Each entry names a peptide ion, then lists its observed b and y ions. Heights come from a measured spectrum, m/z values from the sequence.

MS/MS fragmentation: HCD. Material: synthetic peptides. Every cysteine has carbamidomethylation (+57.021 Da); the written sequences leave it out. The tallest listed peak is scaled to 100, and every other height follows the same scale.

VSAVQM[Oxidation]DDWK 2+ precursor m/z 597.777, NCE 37
147.113	100.0 [y(1)]
187.108	24.5 [b(2)]
258.145	74.3 [b(3)]
333.192	54.0 [y(2)]
448.219	15.4 [y(3)]
469.208	5.8 [y(7)^2]
563.246	14.9 [y(4)]
710.281	12.2 [y(5)]
838.340	21.6 [y(6)]
937.408	9.7 [y(7)]
1008.445	8.9 [y(8)]
1095.478	12.4 [y(9)]

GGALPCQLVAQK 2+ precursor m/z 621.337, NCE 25
147.113	3.9 [y(1)]
186.087	22.8 [b(3)]
275.171	2.0 [y(2)]
299.171	15.4 [b(4)]
346.208	8.3 [y(3)]
396.224	1.0 [b(5)]
445.277	4.2 [y(4)]
472.255	73.6 [y(8)^2]
528.797	12.5 [y(9)^2]
558.361	0.9 [y(5)]
686.420	3.0 [y(6)]
797.397	3.2 [b(8)]
846.450	4.0 [y(7)]
896.466	2.4 [b(9)]
943.503	100.0 [y(8)]
967.503	0.7 [b(10)]
1056.587	0.9 [y(9)]

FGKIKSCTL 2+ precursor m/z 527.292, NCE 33
132.102	34.7 [y(1)]
205.097	20.0 [b(2)]
233.150	46.1 [y(2)]
333.192	27.3 [b(3)]
393.180	8.0 [y(3)]
411.221	8.7 [b(7)^2]
425.247	33.4 [y(7)^2]
446.276	58.5 [b(4)]
453.758	53.7 [y(8)^2]
461.744	28.2 [b(8)^2]
480.212	6.7 [y(4)]
574.371	8.9 [b(5)]
608.307	76.6 [y(5)]
661.403	8.6 [b(6)]
721.391	100.0 [y(6)]
821.434	13.9 [b(7)]
849.486	21.3 [y(7)]
906.508	56.2 [y(8)]
922.482	15.1 [b(8)]

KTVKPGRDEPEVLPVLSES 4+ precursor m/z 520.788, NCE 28
106.050	21.5 [y(1)]
235.092	3.8 [y(2)]
322.124	6.1 [y(3)]
413.223	5.0 [b(11)^3]
446.245	8.9 [b(12)^3]
483.940	25.6 [b(13)^3]
516.291	38.6 [b(14)^3]
549.314	12.3 [b(15)^3]
587.009	2.7 [b(16)^3]
616.019	4.9 [b(17)^3]
619.330	16.5 [b(11)^2]
631.330	7.5 [y(6)]
651.349	1.7 [y(18)^3]
668.865	59.8 [b(12)^2]
725.407	100.0 [b(13)^2]
773.933	6.0 [b(14)^2]
823.467	89.6 [b(15)^2]
880.009	9.8 [b(16)^2]
923.525	2.3 [b(17)^2]